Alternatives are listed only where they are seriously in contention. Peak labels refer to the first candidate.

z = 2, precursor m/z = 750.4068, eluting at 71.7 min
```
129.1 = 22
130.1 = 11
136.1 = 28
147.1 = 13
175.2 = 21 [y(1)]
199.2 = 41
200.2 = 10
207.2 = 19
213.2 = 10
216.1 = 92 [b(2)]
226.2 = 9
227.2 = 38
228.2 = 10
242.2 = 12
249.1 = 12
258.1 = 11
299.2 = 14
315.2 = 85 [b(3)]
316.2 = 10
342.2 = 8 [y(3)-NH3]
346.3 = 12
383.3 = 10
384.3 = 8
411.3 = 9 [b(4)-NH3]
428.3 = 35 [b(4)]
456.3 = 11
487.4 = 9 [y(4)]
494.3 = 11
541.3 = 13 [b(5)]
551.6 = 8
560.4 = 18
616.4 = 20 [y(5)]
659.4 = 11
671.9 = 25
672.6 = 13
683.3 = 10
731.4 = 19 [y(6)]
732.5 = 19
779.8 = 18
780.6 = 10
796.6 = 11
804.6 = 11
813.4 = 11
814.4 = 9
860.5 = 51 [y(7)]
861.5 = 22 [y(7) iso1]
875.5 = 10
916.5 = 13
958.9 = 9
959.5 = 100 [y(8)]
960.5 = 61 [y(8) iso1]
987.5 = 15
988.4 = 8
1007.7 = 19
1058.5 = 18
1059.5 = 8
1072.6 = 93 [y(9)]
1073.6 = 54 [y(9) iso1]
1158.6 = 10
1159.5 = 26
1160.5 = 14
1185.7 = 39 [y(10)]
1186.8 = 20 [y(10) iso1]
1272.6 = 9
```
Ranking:
- TNVLIVEDEQAIR | very strong
Molecular formula: C64H110N18O23; Cleavages seen: 9 of 12; Precursor neutral mass: 1498.799 Da

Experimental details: Enzymatic digestion was performed using trypsin. Which instrument and fragmentation? Orbitrap Fusion and HCD. Low-resolution MS/MS; allow 0.5 m/z on fragment masses.